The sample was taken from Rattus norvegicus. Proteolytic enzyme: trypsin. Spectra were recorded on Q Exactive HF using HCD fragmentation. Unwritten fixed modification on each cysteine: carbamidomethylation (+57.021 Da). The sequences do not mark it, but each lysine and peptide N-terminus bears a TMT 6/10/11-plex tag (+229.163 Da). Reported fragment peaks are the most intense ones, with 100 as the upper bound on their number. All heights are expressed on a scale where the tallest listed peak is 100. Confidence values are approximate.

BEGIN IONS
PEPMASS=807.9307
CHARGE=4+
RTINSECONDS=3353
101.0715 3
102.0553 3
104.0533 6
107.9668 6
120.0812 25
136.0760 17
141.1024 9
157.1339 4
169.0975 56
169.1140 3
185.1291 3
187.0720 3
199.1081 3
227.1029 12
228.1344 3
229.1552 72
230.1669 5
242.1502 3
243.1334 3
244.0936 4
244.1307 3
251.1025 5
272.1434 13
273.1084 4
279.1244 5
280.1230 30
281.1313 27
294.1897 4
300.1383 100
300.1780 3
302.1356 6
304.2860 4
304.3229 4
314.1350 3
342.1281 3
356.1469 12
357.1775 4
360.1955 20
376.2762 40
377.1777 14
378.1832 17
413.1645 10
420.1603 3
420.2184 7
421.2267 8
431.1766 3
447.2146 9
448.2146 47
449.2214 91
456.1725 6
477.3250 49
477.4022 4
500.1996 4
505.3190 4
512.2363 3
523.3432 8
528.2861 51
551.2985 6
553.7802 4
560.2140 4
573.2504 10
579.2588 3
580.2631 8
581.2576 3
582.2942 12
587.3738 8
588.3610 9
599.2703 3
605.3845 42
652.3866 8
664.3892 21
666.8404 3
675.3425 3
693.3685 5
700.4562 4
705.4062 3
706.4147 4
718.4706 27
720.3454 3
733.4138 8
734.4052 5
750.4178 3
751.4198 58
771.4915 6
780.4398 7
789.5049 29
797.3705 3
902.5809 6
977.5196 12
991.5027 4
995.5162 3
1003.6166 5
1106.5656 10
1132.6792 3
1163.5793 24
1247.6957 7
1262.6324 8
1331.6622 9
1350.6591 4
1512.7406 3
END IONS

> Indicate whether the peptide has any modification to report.
No, there is none to report.

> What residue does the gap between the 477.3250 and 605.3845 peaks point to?
Delta = 128.0595; match: glutamine (Q) (residue mass 128.0586).

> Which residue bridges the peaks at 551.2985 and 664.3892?
Peak-to-peak difference 113.0907; matches leucine or isoleucine (L/I), residue mass 113.0841.

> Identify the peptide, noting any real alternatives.
YGTISPEEGVSYLENLDETIALQTK
How sure: confident, 99%
Not ruled out: none close

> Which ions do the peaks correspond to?
376.2762 -> y_1, 477.3250 -> y_2, 605.3845 -> y_3, 718.4706 -> y_4, 789.5049 -> y_5, 902.5809 -> y_6, 1132.6792 -> y_8, 1247.6957 -> y_9, 551.2985 -> b_3, 664.3892 -> b_4, 751.4198 -> b_5, 977.5196 -> b_7, 1106.5656 -> b_8, 1163.5793 -> b_9, 1262.6324 -> b_10, 1512.7406 -> b_12, 587.3738 -> y_3-H2O, 588.3610 -> y_3-NH3, 294.1897 -> y_3-H2O 2+, 700.4562 -> y_4-H2O, 771.4915 -> y_5-H2O, 733.4138 -> b_5-H2O, 1331.6622 -> b_11-H2O, 244.1307 -> int GVS, 314.1350 -> int SPE, 356.1469 -> int PEE, 357.1775 -> int LEN, 413.1645 -> int PEEG, 512.2363 -> int PEEGV, 599.2703 -> int PEEGVS, 101.0715 -> imm Q, 102.0553 -> imm E, 136.0760 -> imm Y

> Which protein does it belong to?
Secretogranin-3 (Scg3, P47868), residues 319 to 343.

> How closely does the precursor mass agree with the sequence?
The deviation from the calculated m/z of 807.9287 is +2.5 ppm.